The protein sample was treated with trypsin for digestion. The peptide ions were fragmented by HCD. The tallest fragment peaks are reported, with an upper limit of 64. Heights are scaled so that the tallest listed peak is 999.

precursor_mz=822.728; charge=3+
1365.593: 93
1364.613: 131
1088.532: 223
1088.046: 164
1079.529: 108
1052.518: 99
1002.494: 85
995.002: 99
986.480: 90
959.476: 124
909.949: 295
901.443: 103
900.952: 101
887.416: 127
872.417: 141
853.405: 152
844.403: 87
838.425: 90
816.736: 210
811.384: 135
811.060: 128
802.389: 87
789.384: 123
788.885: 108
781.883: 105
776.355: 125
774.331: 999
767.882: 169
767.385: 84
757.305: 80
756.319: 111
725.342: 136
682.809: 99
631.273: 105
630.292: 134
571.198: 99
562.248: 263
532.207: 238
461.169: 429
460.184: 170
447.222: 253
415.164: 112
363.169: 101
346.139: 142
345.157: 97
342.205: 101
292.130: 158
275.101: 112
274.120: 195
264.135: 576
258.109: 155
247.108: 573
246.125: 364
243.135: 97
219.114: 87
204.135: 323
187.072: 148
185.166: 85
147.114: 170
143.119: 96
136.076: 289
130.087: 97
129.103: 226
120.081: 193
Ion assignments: none made
Peptide candidates: no peptide assigned
Precursor neutral mass: 2465.162 Da